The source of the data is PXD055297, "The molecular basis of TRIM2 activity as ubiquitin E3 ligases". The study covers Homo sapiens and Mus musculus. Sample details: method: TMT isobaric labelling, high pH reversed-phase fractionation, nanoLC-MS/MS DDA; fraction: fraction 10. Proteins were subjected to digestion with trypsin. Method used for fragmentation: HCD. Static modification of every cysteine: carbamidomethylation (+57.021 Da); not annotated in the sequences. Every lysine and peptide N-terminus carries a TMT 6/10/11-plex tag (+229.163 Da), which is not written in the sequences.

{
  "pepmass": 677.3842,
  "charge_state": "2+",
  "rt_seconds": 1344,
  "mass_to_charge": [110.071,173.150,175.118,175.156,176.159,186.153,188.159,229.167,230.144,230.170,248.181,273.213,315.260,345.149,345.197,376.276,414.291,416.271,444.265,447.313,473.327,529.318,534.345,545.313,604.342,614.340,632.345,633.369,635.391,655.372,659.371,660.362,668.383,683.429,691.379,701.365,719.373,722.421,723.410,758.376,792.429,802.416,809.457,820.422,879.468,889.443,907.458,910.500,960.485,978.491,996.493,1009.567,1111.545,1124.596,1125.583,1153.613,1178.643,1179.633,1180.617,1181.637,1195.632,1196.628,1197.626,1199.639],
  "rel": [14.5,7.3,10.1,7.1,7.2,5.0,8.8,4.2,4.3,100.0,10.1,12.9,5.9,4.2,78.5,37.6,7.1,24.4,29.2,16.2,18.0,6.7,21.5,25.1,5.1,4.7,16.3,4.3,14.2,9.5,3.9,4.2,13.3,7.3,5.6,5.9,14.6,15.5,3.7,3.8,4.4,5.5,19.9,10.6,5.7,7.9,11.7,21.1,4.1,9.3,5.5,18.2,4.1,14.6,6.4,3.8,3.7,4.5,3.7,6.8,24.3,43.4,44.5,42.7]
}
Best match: DVTSSTSAK
Probability correct: 0.99
Elemental formula: C51[13C]8H102N12[15N]2O21
Calculated mass: 1352.7553 Da
Intensity explained: 58%
Bond coverage: 8 of 8
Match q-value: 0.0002
Observed mass: 1352.754 Da
Assignments: 230.170 -> tag ion | 345.197 -> b1 | 376.276 -> y1 | 416.271 -> a2 | 444.265 -> b2 | 447.313 -> y2 | 534.345 -> y3 | 545.313 -> b3 | 614.340 -> b4-H2O | 632.345 -> b4 | 635.391 -> y4 | 668.383 -> prec-H2O++ | 691.379 -> a5 | 701.365 -> b5-H2O | 719.373 -> b5 | 722.421 -> y5 | 792.429 -> y6-NH3 | 802.416 -> b6-H2O | 809.457 -> y6 | 820.422 -> b6 | 889.443 -> b7-H2O | 907.458 -> b7 | 910.500 -> y7 | 960.485 -> b8-H2O | 978.491 -> b8 | 1009.567 -> y8